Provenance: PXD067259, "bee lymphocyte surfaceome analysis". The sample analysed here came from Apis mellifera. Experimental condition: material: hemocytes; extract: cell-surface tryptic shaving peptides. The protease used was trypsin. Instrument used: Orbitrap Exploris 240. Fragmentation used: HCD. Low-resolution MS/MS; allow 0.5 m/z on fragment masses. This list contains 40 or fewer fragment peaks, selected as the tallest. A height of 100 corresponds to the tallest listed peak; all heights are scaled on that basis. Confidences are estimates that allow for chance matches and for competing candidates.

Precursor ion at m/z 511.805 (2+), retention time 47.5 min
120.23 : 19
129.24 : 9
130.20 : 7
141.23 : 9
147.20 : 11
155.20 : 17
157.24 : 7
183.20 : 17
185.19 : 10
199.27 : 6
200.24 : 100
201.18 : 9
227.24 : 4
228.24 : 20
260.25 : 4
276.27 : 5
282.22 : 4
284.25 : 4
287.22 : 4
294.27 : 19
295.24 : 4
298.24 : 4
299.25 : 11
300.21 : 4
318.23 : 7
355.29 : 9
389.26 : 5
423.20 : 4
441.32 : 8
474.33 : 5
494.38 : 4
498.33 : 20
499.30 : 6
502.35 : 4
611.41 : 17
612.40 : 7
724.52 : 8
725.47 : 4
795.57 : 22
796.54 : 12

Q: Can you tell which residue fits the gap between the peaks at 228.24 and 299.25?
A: They sit 71.01 apart, and that matches alanine (A) (residue mass 71.04).

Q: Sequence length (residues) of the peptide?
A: It contains 9 residues.

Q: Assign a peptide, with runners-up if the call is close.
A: NIAIIGFFK, probability 0.99

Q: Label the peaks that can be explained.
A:
120.23 → F immonium
129.24 → y1-18
147.20 → y1
200.24 → a2
228.24 → b2
276.27 → y2-18
282.22 → b3-17
294.27 → y2
299.25 → b3
441.32 → y3
498.33 → y4
499.30 → y4 isotope
611.41 → y5
612.40 → y5 isotope
724.52 → y6
725.47 → y6 isotope
795.57 → y7
796.54 → y7 isotope